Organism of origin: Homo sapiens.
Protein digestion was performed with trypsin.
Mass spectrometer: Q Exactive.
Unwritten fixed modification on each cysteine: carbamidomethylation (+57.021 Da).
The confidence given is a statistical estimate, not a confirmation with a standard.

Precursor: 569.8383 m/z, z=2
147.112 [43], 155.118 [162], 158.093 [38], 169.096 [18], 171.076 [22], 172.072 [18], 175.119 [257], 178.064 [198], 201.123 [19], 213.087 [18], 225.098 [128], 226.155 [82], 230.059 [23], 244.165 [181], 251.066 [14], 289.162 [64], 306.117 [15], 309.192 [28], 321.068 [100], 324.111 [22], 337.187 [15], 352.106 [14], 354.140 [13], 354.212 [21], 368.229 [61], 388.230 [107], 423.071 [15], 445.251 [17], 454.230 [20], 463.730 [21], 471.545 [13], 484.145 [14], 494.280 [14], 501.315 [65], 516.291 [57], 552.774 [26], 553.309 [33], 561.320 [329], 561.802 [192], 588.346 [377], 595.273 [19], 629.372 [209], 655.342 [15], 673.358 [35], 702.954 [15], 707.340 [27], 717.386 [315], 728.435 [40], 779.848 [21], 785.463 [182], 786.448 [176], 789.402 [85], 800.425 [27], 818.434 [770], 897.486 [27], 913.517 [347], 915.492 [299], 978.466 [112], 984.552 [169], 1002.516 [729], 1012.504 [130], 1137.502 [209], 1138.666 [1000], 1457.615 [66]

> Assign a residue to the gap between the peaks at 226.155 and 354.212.
They sit 128.057 apart, and that matches glutamine (Q) (residue mass 128.059).

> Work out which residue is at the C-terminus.
Arginine (R).

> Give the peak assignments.
175.119 (y1), 445.251 (y4), 516.291 (y5), 629.372 (y6), 728.435 (y7), 785.463 (y8), 913.517 (y9), 984.552 (y10), 155.118 (b1), 226.155 (b2), 354.212 (b3), 158.093 (y1-NH3), 337.187 (b3-NH3), 561.320 (prec-NH3²⁺), 1138.666 (prec)

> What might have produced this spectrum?
(+26)-KAQGVLAAQAR
Estimated probability: 0.85
Alternatives: none close

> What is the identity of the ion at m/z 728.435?
m/z 728.435 is labelled y7, which refers to the last 7 residues (VLAAQAR), charge 1+.

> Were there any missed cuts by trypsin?
The peptide has 1, after K1.

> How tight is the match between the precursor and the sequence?
The calculated m/z equals 569.8382; accordingly, the error equals +0.2 ppm.

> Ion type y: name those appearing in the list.
y1, y4, y5, y6, y7, y8, y9 and y10.